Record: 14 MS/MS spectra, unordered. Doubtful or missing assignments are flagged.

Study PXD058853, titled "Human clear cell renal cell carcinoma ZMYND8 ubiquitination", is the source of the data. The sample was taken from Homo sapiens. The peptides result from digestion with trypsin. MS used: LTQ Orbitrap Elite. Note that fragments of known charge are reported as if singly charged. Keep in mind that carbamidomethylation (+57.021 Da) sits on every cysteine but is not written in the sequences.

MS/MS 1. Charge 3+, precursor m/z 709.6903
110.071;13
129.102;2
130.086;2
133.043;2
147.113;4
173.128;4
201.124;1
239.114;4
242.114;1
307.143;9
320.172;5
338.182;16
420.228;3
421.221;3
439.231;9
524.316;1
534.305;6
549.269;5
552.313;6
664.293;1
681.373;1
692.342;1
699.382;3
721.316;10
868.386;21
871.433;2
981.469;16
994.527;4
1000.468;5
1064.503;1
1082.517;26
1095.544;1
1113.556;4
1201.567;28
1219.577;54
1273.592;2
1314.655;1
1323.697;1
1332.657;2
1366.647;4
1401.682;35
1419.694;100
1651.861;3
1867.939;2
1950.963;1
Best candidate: GTTSESGALSLEPSHIGDLQK
Confidence: fairly high
PTMs: none; Formula: C89H147N25O35; Observed mass: 2126.049 Da; Cleavage: one end was not made by the enzyme
Labelled peaks:
147.113 y1
994.527 y9
1323.697 y12
1651.861 y16
1867.939 y18
129.102 y1-H2O
130.086 y1-NH3
1950.963 y19-H2O
242.114 b3-H2O
110.071 imm H

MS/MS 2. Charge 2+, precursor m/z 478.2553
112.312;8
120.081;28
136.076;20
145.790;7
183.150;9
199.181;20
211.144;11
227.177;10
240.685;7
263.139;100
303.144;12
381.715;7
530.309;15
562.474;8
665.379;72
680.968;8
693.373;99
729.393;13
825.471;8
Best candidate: YRPLYPF
Confidence: very low
Observed mass: 954.496 Da
Labelled peaks:
263.139 y2
530.309 b4
693.373 b5
303.144 b2-NH3
665.379 a5
183.150 int. PL-CO
211.144 int. PL
120.081 imm F
136.076 imm Y

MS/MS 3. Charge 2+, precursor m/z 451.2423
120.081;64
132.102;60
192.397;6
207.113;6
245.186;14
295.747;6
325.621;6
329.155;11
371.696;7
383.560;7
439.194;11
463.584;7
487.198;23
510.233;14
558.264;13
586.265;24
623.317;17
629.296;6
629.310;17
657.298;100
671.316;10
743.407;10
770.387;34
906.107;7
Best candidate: FSDHVALL
Confidence: fairly high
PTMs: none; Formula: C42H64N10O12; Observed mass: 900.470 Da; Cleavage: one end was not made by the enzyme
Labelled peaks:
132.102 y1
245.186 y2
487.198 b4
586.265 b5
657.298 b6
329.155 b6++
770.387 b7
207.113 a2
629.310 a6
439.194 int. SDHV
120.081 imm F

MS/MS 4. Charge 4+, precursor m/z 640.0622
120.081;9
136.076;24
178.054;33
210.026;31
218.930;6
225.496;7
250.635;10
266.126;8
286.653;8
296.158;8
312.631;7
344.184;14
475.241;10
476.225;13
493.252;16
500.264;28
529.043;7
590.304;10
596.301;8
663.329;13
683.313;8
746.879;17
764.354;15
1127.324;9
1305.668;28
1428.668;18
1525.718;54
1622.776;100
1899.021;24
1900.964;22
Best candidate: QHNLPPFTPPPHTEDSVYPMPR
Confidence: fairly high
PTMs: none; Formula: C116H169N31O33S; Observed mass: 2556.220 Da; Cleavage: one end was not made by the enzyme
Labelled peaks:
500.264 y4
250.635 y4++
663.329 y5
1428.668 y12
1525.718 y13
1622.776 y14
266.126 b2
493.252 b4
590.304 b5
344.184 b6++
475.241 b4-H2O
476.225 b4-NH3
286.653 b5-H2O++
120.081 imm F
136.076 imm Y

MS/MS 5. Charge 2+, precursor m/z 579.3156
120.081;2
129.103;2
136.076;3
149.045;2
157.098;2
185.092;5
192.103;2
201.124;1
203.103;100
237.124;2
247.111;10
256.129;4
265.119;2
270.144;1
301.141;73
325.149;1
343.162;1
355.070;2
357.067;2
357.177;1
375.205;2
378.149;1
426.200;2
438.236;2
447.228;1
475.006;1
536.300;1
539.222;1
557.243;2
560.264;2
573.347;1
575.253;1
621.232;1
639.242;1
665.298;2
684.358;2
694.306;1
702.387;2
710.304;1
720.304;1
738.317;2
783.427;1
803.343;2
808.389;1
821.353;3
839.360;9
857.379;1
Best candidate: SPASIEVVKPM
Confidence: fairly high
PTMs: none; Formula: C51H88N12O16S; Observed mass: 1156.617 Da; Cleavage: one end was not made by the enzyme
Labelled peaks:
247.111 y2
375.205 y3
573.347 y5
702.387 y6
185.092 b2
256.129 b3
343.162 b4
684.358 b7
783.427 b8
325.149 b4-H2O
438.236 b5-H2O
157.098 a2

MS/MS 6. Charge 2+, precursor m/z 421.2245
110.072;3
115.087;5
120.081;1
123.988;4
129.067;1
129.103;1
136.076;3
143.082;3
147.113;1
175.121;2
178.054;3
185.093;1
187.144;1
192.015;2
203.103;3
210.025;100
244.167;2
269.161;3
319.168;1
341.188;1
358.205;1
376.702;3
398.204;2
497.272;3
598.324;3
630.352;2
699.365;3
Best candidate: AATTVEHL
Confidence: high
PTMs: none; Formula: C36H60N10O13; Observed mass: 840.434 Da; Cleavage: one end was not made by the enzyme
Labelled peaks:
269.161 y2
398.204 y3
497.272 y4
598.324 y5
699.365 y6
143.082 b2
376.702 y7-H2O++
115.087 a2
110.072 imm H

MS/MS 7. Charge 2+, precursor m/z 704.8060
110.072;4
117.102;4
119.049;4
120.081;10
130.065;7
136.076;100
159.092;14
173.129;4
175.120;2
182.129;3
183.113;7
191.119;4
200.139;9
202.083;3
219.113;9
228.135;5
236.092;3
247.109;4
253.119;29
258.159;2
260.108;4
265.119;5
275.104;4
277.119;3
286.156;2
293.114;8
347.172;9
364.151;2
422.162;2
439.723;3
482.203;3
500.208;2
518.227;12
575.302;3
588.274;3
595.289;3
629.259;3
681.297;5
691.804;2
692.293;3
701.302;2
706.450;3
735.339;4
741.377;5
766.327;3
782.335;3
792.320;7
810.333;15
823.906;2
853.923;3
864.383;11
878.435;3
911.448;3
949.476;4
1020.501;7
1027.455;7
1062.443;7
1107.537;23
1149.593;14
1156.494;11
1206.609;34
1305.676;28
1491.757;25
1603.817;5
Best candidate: FAQPGSFEYEYA
Confidence: high
PTMs: none; Formula: C67H85N13O21; Observed mass: 1407.597 Da; Cleavage: one end was not made by the enzyme
Labelled peaks:
253.119 y2
1062.443 y9
219.113 b2
347.172 b3
588.274 b6
735.339 b7
864.383 b8
1027.455 b9
1156.494 b10
364.151 y3-H2O
191.119 a2
518.227 int. PGSFE
120.081 imm F
136.076 imm Y

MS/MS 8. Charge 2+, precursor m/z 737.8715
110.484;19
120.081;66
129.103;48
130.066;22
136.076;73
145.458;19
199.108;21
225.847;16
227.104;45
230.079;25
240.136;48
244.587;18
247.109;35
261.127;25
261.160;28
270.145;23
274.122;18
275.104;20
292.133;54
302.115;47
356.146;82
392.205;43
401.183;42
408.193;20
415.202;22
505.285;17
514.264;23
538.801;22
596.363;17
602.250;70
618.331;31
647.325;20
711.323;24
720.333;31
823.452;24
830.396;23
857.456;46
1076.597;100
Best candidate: WDVLIQQATQCL
Confidence: fairly high
PTMs: only the fixed ones; Formula: C65H103N17O20S; Observed mass: 1473.728 Da; Cleavage: one end was not made by the enzyme
Labelled peaks:
292.133 y2
720.333 y6
302.115 b2
401.183 b3
514.264 b4
830.396 y7-H2O
274.122 a2

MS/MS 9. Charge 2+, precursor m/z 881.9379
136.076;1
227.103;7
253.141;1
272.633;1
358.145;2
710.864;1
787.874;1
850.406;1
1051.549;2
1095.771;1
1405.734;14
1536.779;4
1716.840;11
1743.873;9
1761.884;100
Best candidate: PEMPGTVEVESTFLAR
Confidence: low
Observed mass: 1761.861 Da
Labelled peaks:
1051.549 y9
1405.734 y13
1536.779 y14
227.103 b2
358.145 b3

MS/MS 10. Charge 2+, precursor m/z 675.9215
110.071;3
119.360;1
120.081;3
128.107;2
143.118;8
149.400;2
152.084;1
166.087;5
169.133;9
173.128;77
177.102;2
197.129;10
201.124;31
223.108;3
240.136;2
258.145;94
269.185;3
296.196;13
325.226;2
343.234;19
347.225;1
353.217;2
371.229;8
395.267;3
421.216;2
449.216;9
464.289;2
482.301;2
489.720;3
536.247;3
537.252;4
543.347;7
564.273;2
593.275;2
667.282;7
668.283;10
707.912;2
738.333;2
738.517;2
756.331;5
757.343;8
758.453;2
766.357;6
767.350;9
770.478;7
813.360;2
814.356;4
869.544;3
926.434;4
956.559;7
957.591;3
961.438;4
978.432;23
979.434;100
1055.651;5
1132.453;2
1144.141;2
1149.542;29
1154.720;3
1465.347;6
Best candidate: PVVVSVGAVPVLSK
Confidence: fairly high
PTMs: none; Formula: C63H111N15O17; Observed mass: 1349.828 Da
Labelled peaks:
347.225 y3
543.347 y5
770.478 y8
869.544 y9
956.559 y10
1055.651 y11
1154.720 y12
197.129 b2
296.196 b3
395.267 b4
482.301 b5
464.289 b5-H2O
169.133 a2

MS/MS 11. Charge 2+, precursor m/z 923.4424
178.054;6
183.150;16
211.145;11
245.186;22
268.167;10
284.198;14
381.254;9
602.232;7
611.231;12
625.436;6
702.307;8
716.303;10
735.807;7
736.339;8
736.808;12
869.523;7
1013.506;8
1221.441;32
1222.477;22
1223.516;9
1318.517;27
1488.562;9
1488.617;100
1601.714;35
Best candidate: SANYCHTSQGDPIGLIL
Confidence: medium
Observed mass: 1844.870 Da
Labelled peaks:
245.186 y2
625.436 y6
1221.441 b11
611.231 b11++
1318.517 b12
716.303 b13++
1488.617 b14
1601.714 b15
602.232 b11-H2O++
735.807 b14-H2O++
183.150 int. PI-CO
211.145 int. PI
268.167 int. PIG
284.198 int. IGL

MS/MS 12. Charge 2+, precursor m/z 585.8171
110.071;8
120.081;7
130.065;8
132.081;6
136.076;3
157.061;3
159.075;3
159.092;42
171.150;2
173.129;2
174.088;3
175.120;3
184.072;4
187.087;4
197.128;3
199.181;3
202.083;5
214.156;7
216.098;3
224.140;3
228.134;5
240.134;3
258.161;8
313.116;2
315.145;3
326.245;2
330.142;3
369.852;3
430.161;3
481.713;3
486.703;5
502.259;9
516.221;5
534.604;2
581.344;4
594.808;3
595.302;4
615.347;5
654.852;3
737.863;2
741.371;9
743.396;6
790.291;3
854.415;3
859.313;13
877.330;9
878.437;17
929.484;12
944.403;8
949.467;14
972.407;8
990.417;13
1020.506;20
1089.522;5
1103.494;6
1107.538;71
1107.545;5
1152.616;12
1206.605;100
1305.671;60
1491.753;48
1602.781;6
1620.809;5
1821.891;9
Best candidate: QLWQLPTER
Confidence: medium
Observed mass: 1169.620 Da
Labelled peaks:
175.120 y1
502.259 y4
615.347 y5
743.396 y6
929.484 y7
224.140 b2-H2O
214.156 a2
159.092 imm W

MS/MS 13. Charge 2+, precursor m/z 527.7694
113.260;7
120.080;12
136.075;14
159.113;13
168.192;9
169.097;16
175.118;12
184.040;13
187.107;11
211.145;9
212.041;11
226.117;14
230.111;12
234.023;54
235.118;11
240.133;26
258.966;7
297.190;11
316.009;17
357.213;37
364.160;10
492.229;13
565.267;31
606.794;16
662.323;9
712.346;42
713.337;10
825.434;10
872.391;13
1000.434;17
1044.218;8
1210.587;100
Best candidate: AGTLFGEGFR
Confidence: medium
Observed mass: 1053.524 Da
Labelled peaks:
175.118 y1
565.267 y5
712.346 y6
825.434 y7
230.111 b3
120.080 imm F

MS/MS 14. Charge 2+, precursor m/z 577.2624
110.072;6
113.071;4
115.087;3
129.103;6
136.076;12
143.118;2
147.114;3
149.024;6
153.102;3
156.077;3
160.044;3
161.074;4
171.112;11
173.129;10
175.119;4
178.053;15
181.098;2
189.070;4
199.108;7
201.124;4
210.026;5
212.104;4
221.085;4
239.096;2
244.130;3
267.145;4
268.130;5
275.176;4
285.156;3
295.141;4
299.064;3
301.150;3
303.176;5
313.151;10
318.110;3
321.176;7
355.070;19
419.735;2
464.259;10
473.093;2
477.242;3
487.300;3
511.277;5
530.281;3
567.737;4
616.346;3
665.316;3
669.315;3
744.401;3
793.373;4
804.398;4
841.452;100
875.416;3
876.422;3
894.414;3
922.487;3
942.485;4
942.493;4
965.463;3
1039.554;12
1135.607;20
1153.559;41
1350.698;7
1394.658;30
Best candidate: GMATQCVQMK
Confidence: medium
Observed mass: 1152.510 Da
Labelled peaks:
147.114 y1
665.316 y5
793.373 y6
894.414 y7
965.463 y8
189.070 b2
129.103 y1-H2O
161.074 a2